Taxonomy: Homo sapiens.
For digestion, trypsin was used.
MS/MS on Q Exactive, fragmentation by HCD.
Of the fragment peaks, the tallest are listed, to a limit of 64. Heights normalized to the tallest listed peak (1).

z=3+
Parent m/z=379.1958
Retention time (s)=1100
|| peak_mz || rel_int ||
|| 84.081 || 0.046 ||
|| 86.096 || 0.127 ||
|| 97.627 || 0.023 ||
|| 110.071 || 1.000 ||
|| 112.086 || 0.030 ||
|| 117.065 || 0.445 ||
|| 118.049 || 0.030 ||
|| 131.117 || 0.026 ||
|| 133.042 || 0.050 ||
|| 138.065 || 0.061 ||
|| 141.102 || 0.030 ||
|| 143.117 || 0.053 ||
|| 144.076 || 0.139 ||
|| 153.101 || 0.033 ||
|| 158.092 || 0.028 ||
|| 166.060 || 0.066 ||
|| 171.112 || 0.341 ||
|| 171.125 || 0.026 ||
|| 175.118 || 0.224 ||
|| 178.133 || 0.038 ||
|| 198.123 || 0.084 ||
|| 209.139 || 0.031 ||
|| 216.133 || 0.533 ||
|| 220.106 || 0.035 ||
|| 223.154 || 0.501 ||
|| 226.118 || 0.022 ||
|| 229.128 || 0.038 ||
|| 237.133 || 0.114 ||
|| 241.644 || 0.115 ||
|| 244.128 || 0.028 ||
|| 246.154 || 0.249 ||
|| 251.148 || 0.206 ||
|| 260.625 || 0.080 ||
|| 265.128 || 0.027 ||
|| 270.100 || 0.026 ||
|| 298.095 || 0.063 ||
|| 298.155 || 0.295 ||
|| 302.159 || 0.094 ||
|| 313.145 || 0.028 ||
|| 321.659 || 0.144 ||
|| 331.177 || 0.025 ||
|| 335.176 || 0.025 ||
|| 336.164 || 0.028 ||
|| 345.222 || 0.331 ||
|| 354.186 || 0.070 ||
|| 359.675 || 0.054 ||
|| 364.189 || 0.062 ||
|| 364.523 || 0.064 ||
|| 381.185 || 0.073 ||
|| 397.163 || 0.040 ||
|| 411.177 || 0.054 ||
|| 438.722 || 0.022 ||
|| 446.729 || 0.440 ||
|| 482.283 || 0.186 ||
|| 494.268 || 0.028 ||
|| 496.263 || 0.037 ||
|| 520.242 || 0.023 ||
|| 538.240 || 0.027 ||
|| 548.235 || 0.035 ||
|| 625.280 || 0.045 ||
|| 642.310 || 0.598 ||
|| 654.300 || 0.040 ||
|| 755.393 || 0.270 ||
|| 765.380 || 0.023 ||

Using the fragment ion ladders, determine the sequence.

For precursor m/z 379.1958 and charge 3+: neutral mass 1134.566 Da.

y-ion ladder, read starting at the C-terminus, from H2O plus a proton (19.018):
y1 175.118: +156.100 = R
y2 246.154: +71.036 = A
y3 345.222: +99.068 = V
y4 482.283: +137.061 = H
y5 642.310: +160.027 = C(+57.02)
y6 755.393: +113.083 = L/I
From the end of the y ladder to the whole peptide (MH+): 380.18 = an unread stretch

Reading from the N-terminal end, the b series starts at a proton (1.007):
b2 244.128: +243.121 = a gap consistent with D + K, or G + W, or R + S
b3 381.185: +137.057 = H
b4 494.268: +113.083 = L/I
b5 654.300: +160.032 = C(+57.02)

Result: <gap 243.121>HLC[Carbamidomethyl]HVAR, incomplete where a mass is shown. Leu and Ile weigh the same, so both are written L.

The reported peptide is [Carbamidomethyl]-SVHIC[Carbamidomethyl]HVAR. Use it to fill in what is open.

Gap 243.121 -> [Carbamidomethyl]-SV (243.122)
Whole peptide: calculated 1134.572 Da, measured 1134.566.

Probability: 85%
Peaks accounted for:
86.096 immonium L/I
110.071 immonium H
112.086 immonium R-NH3
117.065 a1
133.042 immonium C(cam)
143.117 internal-VA-CO
158.092 y1-NH3
171.112 internal-VA
175.118 y1
209.139 internal-VH-CO
216.133 a2
223.154 internal-HI-CO
226.118 b2-H2O
229.128 y2-NH3
237.133 internal-VH
241.644 y4^2
244.128 b2
246.154 y2
251.148 internal-HI
270.100 internal-C[Carbamidomethyl]H-CO
298.095 internal-C[Carbamidomethyl]H
298.155 y7^3
313.145 y5-NH3^2
321.659 y5^2
331.177 y8^3
345.222 y3
381.185 b3
397.163 internal-C[Carbamidomethyl]HV
411.177 internal-HIC[Carbamidomethyl]
446.729 y7^2
482.283 y4
494.268 b4
496.263 y8^2
548.235 internal-HIC[Carbamidomethyl]H
625.280 y5-NH3
642.310 y5
654.300 b5
755.393 y6